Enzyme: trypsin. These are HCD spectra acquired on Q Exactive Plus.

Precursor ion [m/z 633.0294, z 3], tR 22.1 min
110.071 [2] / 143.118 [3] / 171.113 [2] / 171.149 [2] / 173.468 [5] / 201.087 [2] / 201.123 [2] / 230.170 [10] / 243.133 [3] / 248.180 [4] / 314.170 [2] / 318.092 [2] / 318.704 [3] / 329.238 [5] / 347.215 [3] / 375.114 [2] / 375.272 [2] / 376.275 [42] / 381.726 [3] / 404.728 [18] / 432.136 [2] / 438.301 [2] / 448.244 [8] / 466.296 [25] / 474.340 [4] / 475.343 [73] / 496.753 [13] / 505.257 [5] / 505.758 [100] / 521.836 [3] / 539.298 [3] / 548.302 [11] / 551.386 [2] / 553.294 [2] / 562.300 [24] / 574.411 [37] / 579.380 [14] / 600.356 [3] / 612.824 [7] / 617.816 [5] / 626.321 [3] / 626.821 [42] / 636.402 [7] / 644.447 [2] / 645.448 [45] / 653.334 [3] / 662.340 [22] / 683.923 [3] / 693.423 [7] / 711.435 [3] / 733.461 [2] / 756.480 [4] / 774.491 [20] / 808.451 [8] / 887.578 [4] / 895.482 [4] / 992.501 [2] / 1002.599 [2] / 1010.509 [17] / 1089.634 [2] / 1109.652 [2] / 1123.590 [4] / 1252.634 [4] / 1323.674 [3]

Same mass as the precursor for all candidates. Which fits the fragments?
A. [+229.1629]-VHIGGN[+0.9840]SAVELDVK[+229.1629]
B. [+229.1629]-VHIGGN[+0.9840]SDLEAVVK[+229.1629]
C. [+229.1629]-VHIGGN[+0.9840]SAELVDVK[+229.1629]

B

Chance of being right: 0.99
What each peak is: 376.275 -> y1, 475.343 -> y2, 574.411 -> y3, 645.448 -> y4, 774.491 -> y5, 887.578 -> y6, 1002.599 -> y7, 1089.634 -> y8, 329.238 -> b1, 466.296 -> b2, 579.380 -> b3, 636.402 -> b4, 318.704 -> b4^2, 693.423 -> b5, 347.215 -> b5^2, 808.451 -> b6, 404.728 -> b6^2, 895.482 -> b7, 448.244 -> b7^2, 1010.509 -> b8, 505.758 -> b8^2, 1123.590 -> b9, 562.300 -> b9^2, 1252.634 -> b10, 626.821 -> b10^2, 1323.674 -> b11, 662.340 -> b11^2, 756.480 -> y5-H2O, 992.501 -> b8-H2O, 496.753 -> b8-H2O^2, 553.294 -> b9-H2O^2, 617.816 -> b10-H2O^2, 653.334 -> b11-H2O^2, 438.301 -> a2, 551.386 -> a3, 143.118 -> int(IG-CO), 171.113 -> int(IG), 201.087 -> int(EA), 243.133 -> int(LE), 314.170 -> int(LEA), 318.092 -> int(N[+0.9840]SD), 375.114 -> int(GN[+0.9840]SD), 110.071 -> H immonium, 230.170 -> tag ion